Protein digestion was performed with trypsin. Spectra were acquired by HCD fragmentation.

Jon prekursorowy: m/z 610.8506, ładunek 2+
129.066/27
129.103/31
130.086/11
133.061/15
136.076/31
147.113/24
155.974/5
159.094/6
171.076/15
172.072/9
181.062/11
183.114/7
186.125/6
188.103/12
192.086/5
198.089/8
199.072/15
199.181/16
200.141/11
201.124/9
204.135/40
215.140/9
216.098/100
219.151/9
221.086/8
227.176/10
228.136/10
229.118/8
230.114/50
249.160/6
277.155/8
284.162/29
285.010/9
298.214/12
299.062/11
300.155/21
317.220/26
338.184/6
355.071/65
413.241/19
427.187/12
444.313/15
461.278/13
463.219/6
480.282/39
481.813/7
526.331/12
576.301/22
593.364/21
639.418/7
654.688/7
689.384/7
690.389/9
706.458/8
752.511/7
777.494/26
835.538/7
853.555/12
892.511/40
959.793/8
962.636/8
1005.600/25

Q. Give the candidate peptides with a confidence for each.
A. TNLDALLYIGK - 99%

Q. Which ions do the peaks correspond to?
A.
- y1 +K, 147.113
- y2 +G, 204.135
- y3 +I, 317.220
- y4 +Y, 480.282
- y5 +L, 593.364
- y6 +L, 706.458
- y7 +A, 777.494
- y8 +D, 892.511
- y9 +L, 1005.600
- b2 +TN, 216.098
- y1-H2O, 129.103
- y1-NH3, 130.086
- y2-H2O, 186.125
- b2-H2O, 198.089
- b2-NH3, 199.072
- b4-NH3, 427.187
- a2, 188.103
- int(LL-CO), 199.181
- int(NL-CO), 200.141
- int(LD-CO), 201.124
- int(LL), 227.176
- int(NL), 228.136
- int(LD), 229.118
- int(LY-CO), 249.160
- int(LY), 277.155
- int(ALL), 298.214
- int(LDA), 300.155
- int(LDAL), 413.241
- int(ALLY), 461.278
- imm. Y, 136.076

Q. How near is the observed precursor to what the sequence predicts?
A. The calculated m/z equals 610.8479; accordingly, the error equals +4.4 ppm.

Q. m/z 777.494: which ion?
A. The peak at m/z 777.494 belongs to y7, i.e. the last 7 residues (ALLYIGK), charge 1+.

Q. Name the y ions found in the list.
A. y1, y2, y3, y4, y5, y6, y7, y8 and y9.

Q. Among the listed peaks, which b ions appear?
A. b2.